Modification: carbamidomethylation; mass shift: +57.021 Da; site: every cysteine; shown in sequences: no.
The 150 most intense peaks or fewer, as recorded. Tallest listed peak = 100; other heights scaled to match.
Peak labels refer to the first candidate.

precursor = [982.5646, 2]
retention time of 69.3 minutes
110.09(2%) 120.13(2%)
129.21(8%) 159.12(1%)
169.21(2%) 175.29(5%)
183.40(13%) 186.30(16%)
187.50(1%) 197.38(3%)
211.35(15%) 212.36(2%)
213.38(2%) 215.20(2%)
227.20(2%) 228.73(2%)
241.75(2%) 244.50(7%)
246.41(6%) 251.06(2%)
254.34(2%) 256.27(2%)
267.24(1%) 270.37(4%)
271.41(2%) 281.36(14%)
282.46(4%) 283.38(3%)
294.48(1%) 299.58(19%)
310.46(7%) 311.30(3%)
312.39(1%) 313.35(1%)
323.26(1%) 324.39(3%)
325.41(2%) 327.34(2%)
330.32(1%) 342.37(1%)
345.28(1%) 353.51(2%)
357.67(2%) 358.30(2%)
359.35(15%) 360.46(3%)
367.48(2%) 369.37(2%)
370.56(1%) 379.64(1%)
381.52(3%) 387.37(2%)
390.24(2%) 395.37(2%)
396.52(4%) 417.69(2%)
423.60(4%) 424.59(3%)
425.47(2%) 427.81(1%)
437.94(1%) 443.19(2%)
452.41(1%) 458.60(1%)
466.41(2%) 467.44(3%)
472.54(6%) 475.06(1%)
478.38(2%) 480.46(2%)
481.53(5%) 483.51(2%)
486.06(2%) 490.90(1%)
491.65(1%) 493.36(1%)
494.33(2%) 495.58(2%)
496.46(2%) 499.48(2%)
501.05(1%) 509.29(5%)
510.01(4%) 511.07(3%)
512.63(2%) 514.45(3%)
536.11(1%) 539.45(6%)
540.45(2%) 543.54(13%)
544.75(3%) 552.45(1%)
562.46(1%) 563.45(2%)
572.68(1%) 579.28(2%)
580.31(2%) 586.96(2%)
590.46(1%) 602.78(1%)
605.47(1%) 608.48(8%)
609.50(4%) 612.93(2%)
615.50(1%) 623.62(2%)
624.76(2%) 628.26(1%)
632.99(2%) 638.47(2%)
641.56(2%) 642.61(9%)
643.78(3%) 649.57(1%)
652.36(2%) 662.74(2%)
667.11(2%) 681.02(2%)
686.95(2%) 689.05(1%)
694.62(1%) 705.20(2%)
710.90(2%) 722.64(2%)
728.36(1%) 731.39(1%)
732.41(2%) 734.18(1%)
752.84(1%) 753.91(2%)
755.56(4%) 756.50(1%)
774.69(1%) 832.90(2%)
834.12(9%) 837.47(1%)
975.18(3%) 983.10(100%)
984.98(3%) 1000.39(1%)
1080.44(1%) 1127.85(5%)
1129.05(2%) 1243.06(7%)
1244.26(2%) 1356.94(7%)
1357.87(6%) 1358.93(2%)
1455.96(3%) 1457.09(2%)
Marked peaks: 175.29: y(1) +R, 246.41: y(2) +A, 359.35: y(3) +I, 472.54: y(4) +I, 543.54: y(5) +A, 642.61: y(6) +V, 755.56: y(7) +L, 1127.85: y(10) +QDE, 1243.06: y(11) +D, 1356.94: y(12) +N, 1455.96: y(13) +V, 186.30: b(2) +GK, 299.58: b(3) +L, 396.52: b(4) +P, 608.48: b(6) +IV, 722.64: b(7) +N, 837.47: b(8) +D, 342.37: y(3)-NH3, 169.21: b(2)-NH3, 281.36: b(3)-H2O, 590.46: b(6)-H2O, 481.53: a(5), 694.62: a(7), 360.46: y(3) M+1, 609.50: b(6) M+1, 643.78: y(6) M+1, 756.50: y(7) M+1, 1357.87: y(12) M+1, 1457.09: y(13) M+1
Best candidate: GKLPIVNDQDELVAIIAR
Estimated probability: 0.75
Alternative assignments: GKLPIVNENDELVAIIAR (0.20)
More than one peptide fits the precursor and some of the fragments.
Precursor neutral mass: 1963.115 Da

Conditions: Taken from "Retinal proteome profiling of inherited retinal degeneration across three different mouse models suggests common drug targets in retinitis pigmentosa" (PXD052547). The sample under study is from Mus musculus. Experimental condition: material: retina; genotype: RhoP23H/WT heterozygous; health: retinitis pigmentosa model (autosomal dominant). Digested with trypsin. The mass spectrometer used was Orbitrap Fusion Lumos, with HCD as the fragmentation method. The fragment scans are low resolution (about ±0.5 m/z).